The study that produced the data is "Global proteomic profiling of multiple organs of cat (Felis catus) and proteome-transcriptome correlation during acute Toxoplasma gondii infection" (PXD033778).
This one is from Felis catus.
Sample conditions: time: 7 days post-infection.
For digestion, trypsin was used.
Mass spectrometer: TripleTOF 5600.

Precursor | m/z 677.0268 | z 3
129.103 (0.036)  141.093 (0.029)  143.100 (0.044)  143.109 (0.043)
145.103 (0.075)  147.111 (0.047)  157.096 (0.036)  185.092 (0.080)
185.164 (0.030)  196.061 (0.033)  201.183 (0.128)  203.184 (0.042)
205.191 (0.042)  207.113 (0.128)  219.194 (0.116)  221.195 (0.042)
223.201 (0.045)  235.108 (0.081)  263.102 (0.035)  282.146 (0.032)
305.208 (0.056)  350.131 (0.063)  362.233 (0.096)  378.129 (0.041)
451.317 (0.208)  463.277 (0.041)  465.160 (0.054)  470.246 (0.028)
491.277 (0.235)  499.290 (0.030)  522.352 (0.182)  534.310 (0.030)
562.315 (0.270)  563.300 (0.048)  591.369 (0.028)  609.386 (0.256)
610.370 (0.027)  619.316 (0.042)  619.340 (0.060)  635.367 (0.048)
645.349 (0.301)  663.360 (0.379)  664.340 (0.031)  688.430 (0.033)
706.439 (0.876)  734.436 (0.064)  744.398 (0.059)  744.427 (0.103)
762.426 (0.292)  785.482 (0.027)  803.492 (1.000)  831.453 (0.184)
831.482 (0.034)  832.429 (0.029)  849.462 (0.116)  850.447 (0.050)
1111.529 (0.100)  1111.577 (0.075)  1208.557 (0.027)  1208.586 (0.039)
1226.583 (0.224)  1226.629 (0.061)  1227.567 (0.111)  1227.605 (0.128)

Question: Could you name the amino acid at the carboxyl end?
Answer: Lysine, i.e. K.

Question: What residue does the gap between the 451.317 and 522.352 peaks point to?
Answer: Subtraction gives 71.035, which matches the residue mass of alanine (A) (71.037).

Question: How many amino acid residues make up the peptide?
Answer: Its length is 14 residues.

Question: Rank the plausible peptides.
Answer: [+304.2054]-GEATVSFDDPPSAK[+304.2054] [very strong]

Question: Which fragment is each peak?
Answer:
- internal PS-CO, 157.096
- internal PS, 185.092
- internal SF-CO, 207.113
- internal SF, 235.108
- internal FD, 263.102
- internal PPS, 282.146
- internal SFD, 350.131
- b1+, 362.233
- internal FDD, 378.129
- y1+, 451.317
- a2+, 463.277
- internal SFDD, 465.160
- b2+, 491.277
- y2+, 522.352
- b3+, 562.315
- y3+, 609.386
- a4+, 635.367
- b4-H2O+, 645.349
- b4+, 663.360
- y4-H2O+, 688.430
- y4+, 706.439
- a5+, 734.436
- b5+, 762.426
- y5-H2O+, 785.482
- y5+, 803.492
- b6-H2O+, 831.453
- b6+, 849.462
- b9+, 1226.583

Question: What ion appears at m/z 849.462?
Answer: The signal at m/z 849.462 is annotated b6+: the first 6 residues (GEATVS), charge 1+.

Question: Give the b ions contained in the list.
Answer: b1, b2, b3, b4, b5, b6 and b9.